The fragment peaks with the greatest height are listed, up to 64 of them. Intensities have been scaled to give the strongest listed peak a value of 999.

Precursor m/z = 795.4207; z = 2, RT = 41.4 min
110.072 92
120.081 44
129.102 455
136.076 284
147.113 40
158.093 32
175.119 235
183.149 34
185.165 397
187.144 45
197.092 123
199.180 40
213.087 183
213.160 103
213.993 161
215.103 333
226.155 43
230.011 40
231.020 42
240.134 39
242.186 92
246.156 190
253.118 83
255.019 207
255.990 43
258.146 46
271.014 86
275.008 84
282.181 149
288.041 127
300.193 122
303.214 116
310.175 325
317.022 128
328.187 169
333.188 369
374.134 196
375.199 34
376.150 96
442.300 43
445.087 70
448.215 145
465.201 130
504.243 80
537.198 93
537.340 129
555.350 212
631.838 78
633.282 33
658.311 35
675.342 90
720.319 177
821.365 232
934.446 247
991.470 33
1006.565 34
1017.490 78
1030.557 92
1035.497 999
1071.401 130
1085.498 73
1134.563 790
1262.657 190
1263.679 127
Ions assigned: y1 +R = 175.119 | y2 +A = 246.156 | y3 +E = 375.199 | y4 +E = 504.243 | y5 +E = 633.282 | y6 +S = 720.319 | y7 +T = 821.365 | y8 +L = 934.446 | y9 +T = 1035.497 | y10 +V = 1134.563 | y11 +K = 1262.657 | y11^2 = 631.838 | b3 +DLV = 328.187 | b5 +KV = 555.350 | y1-NH3 = 158.093 | y9-H2O = 1017.490 | b3-H2O = 310.175 | b5-H2O = 537.340 | a3 = 300.193 | internal LV-CO = 185.165 | internal LV = 213.160 | internal KVTL = 442.300
Leading candidate: DLVKVTLTSEEEAR
Probability correct: 98%
Modified residues: none
Elemental formula: C67H116N18O26
Mass error: -2.5 ppm
Explained intensity: 50%
Bonds covered: 11 of 13
Taxon: Homo sapiens
Measured neutral mass: 1588.827 Da

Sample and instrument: The sample is from Homo sapiens. Tandem mass spectra were obtained by HCD.